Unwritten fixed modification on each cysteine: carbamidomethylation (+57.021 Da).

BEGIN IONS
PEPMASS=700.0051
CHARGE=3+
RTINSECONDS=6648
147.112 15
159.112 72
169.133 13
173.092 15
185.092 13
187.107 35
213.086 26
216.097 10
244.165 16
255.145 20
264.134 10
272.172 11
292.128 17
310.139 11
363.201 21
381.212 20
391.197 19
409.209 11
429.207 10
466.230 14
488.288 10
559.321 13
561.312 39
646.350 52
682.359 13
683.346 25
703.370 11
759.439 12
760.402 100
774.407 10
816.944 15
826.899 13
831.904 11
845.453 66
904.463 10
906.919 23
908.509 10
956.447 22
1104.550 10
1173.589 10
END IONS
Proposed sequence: SVVCSGFEKEEEENLTLK
Confidence: fairly high, 90%
Mods: only the fixed ones | Chemical formula: C89H144N22O34S | Theoretical neutral mass: 2096.9936 Da | Mass error: -0.1 ppm | Matched intensity: 24% | Backbone bonds with an ion: 5 of 17 | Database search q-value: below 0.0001 | Source protein: Cx9C motif-containing protein 4 (MTCP1NB, F6QM91) | Neutral mass: 2096.993 Da
Explained peaks: y1+ 147.11; y9+ 1104.55; y14++ 826.90; y15++ 906.92; y16++ 956.45; b2+ 187.11; a2+ 159.11; int(SGF) 292.13

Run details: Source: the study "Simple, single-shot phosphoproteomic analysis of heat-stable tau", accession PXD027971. Organisms in this study: Macaca mulatta and Rattus norvegicus. Proteolytic enzyme: trypsin. What were the spectra measured on? Q Exactive.